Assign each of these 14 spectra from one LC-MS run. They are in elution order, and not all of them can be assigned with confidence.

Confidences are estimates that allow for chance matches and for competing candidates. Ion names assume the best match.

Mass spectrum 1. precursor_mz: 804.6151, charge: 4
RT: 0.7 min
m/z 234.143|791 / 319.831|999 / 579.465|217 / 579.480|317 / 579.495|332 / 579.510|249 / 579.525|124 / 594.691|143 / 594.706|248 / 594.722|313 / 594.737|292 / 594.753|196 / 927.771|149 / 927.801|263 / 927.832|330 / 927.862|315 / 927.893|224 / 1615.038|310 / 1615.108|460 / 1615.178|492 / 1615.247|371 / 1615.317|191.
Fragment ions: nothing assigned
Best match: unassigned
Precursor neutral mass: 3214.431 Da

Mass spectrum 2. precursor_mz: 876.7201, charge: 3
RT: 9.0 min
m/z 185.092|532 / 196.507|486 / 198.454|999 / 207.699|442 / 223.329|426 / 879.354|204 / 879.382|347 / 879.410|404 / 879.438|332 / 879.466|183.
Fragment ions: nothing assigned
Best match: unassigned
Precursor neutral mass: 2627.138 Da

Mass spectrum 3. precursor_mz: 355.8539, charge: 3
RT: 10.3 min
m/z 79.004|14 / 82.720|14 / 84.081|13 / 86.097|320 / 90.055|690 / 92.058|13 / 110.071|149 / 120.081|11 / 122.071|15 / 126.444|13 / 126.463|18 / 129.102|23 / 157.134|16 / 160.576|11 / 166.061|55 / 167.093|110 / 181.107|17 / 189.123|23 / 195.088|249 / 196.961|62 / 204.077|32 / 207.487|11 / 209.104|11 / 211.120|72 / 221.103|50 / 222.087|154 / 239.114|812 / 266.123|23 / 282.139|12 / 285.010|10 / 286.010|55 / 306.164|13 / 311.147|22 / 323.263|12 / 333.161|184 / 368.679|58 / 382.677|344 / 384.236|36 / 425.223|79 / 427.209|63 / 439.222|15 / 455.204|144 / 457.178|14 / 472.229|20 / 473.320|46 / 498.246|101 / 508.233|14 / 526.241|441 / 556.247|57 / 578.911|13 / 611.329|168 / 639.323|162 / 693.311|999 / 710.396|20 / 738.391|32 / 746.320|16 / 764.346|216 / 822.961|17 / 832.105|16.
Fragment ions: nothing assigned
Best match: not identified
Precursor neutral mass: 1064.540 Da

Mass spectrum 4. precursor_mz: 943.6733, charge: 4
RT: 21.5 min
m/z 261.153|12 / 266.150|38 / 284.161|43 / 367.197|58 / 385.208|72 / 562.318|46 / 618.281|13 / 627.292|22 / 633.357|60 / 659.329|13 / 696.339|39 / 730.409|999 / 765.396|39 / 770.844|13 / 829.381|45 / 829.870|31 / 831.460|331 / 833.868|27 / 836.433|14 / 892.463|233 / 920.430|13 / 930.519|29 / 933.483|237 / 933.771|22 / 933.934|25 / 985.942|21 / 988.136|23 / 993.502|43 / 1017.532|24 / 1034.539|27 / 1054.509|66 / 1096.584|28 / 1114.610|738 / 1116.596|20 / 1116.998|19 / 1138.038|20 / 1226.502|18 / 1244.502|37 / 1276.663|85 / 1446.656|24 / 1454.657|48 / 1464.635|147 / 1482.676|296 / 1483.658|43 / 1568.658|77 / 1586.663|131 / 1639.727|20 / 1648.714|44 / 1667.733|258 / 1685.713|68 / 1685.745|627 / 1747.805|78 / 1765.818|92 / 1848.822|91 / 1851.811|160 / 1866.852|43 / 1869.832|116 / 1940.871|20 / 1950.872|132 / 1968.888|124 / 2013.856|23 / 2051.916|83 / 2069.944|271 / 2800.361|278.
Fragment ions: nothing assigned
Best match: unknown
Precursor neutral mass: 3770.664 Da

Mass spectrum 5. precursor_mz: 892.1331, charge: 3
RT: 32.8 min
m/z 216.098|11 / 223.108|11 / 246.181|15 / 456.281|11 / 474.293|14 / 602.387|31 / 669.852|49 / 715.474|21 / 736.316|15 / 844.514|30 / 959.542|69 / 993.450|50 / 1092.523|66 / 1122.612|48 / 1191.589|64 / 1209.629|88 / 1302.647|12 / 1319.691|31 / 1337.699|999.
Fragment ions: nothing assigned
Best match: not identified
Precursor neutral mass: 2673.377 Da

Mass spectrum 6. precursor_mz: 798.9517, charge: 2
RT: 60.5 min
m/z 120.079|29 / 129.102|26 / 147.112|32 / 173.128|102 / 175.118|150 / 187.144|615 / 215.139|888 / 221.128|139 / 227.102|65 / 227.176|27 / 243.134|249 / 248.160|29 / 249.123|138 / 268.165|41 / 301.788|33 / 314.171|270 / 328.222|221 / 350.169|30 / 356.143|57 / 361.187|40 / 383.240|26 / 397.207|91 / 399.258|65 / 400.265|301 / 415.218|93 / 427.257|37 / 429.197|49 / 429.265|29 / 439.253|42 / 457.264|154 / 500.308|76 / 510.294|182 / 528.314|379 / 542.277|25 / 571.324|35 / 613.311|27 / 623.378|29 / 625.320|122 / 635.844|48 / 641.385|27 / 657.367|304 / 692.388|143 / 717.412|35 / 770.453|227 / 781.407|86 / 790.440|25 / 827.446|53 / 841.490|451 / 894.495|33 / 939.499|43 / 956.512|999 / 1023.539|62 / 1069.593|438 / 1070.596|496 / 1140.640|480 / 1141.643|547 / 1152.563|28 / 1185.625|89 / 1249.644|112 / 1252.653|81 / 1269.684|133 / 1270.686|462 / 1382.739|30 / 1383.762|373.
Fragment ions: nothing assigned
Best match: unknown
Precursor neutral mass: 1595.889 Da

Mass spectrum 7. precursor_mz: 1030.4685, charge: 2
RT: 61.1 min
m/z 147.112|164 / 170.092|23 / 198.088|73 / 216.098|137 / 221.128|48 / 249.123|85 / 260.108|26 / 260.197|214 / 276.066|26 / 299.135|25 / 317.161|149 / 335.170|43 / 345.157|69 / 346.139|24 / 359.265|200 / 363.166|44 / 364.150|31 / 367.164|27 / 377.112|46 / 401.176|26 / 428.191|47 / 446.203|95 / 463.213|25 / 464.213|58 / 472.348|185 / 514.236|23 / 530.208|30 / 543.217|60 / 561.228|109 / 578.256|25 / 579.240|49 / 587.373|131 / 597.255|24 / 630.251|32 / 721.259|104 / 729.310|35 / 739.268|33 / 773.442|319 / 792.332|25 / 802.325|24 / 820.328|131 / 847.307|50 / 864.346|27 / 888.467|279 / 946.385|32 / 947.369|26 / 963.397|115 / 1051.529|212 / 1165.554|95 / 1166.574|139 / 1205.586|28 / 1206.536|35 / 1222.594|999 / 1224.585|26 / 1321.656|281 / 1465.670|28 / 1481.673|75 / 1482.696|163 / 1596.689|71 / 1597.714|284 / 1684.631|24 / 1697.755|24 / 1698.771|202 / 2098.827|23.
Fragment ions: nothing assigned
Best match: unidentified
Precursor neutral mass: 2058.922 Da
Part of the spectrum fits: GGTFTDC(+57.02)VGNYNGEDIVIK (2+), giving 147.112 -> y(1), 216.098 -> b(3), 260.197 -> y(2), 359.265 -> y(3), 363.166 -> b(4), 464.213 -> b(5), 472.348 -> y(4), 579.240 -> b(6), 587.373 -> y(5), 739.268 -> b(7), 773.442 -> y(7)

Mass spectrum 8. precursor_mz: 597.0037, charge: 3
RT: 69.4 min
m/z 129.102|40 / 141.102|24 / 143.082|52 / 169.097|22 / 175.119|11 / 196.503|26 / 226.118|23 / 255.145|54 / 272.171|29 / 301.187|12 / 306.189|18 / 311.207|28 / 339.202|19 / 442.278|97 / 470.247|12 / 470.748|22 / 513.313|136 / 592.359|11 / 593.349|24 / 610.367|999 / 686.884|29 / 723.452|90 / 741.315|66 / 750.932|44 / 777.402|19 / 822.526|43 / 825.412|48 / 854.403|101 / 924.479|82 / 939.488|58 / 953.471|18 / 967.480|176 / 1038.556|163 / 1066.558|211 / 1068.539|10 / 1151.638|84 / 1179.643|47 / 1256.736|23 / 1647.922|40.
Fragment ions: nothing assigned
Best match: no reliable match
Precursor neutral mass: 1787.989 Da

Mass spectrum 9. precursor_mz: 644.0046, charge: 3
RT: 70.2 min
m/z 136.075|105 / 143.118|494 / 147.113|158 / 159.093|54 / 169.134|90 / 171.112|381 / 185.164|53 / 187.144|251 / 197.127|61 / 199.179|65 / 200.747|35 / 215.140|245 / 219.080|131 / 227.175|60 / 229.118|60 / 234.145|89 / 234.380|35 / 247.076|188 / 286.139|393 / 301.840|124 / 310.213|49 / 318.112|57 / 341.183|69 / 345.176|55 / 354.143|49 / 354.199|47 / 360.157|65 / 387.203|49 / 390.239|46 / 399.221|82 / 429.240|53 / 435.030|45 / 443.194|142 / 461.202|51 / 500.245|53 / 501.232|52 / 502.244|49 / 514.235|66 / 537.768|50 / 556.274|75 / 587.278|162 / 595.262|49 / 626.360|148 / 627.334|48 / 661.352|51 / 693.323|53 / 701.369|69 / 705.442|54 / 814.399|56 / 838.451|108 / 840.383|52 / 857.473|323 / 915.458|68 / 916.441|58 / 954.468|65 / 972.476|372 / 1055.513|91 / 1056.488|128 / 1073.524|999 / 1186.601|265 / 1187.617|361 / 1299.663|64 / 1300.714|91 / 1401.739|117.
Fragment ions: nothing assigned
Best match: no reliable match
Precursor neutral mass: 1928.992 Da

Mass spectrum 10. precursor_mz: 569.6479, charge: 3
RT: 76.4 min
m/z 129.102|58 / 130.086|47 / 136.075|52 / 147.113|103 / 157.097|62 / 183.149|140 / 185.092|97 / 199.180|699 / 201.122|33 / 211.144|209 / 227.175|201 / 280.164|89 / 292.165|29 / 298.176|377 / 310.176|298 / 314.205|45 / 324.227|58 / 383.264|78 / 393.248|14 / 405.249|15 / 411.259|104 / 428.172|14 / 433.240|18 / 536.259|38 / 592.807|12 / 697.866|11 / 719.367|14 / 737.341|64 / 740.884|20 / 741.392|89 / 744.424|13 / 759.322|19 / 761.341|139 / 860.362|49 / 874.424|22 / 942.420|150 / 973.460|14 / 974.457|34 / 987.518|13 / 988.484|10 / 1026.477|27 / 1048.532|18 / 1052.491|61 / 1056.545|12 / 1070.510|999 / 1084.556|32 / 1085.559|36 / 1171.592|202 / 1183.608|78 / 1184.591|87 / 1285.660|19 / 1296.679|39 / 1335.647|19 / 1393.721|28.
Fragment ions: nothing assigned
Best match: unidentified
Precursor neutral mass: 1705.922 Da

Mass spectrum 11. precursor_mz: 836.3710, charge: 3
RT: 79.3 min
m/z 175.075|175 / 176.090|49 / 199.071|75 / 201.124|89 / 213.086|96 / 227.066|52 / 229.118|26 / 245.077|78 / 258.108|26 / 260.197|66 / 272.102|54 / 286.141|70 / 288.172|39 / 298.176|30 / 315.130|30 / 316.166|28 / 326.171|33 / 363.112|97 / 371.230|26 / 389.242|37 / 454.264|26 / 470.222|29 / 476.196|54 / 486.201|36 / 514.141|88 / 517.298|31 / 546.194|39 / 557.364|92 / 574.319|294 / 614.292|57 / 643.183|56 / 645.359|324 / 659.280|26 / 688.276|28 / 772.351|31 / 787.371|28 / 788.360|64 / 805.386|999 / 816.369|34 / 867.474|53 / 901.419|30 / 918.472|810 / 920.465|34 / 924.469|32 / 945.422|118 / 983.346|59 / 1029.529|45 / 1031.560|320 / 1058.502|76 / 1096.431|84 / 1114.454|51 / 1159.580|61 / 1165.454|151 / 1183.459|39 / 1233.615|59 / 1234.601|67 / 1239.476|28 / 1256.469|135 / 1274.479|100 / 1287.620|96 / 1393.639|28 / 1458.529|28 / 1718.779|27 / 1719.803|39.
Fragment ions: nothing assigned
Best match: no peptide assigned
Precursor neutral mass: 2506.091 Da

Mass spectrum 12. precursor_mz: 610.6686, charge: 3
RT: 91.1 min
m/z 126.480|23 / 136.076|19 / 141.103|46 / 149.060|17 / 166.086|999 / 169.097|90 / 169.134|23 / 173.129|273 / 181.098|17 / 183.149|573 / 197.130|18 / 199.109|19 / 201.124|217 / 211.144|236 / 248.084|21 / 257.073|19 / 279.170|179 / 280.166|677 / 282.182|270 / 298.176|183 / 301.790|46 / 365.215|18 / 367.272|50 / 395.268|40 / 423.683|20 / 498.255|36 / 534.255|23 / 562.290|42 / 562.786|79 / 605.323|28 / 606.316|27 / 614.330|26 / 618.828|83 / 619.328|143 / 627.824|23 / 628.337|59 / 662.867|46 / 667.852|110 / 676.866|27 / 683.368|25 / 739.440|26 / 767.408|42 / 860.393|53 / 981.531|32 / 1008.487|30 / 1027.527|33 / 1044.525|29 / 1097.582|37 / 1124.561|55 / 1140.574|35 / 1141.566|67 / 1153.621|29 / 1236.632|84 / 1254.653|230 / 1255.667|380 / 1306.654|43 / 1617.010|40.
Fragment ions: nothing assigned
Best match: no peptide assigned
Precursor neutral mass: 1828.984 Da

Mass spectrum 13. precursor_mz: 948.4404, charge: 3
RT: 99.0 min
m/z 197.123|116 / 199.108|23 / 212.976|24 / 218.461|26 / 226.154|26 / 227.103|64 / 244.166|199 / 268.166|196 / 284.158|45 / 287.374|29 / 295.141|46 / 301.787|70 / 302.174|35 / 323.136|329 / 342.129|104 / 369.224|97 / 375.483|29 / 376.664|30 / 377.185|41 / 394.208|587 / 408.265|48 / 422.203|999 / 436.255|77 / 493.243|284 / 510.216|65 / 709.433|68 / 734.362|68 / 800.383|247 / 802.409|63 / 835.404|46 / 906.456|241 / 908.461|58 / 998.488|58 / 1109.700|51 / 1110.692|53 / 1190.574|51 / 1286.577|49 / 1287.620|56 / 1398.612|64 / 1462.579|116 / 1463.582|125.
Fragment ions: nothing assigned
Best match: unidentified
Precursor neutral mass: 2842.299 Da

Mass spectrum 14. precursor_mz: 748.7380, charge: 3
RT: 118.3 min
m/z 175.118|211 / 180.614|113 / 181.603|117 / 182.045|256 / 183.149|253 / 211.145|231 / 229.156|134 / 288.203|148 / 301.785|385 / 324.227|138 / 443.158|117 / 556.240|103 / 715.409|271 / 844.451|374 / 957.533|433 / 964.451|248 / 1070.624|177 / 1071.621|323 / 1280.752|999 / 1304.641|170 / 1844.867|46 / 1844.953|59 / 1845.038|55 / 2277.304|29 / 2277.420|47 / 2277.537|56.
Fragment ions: nothing assigned
Best match: no confident match
Precursor neutral mass: 2243.192 Da

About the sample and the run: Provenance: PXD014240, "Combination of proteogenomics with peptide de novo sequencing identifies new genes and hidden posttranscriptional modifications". Species of origin: Sordaria macrospora. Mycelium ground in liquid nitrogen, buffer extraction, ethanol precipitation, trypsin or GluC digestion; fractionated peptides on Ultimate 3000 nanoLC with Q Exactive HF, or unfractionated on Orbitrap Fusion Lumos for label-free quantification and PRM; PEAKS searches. Sample details: strain: R19027 (wild type); genotype: wild type; genome: PRJNA391581; material: mycelium; time: 7 days; medium: BMM liquid medium; method: trypsin digestion, pH 8. Proteolytic enzyme: trypsin.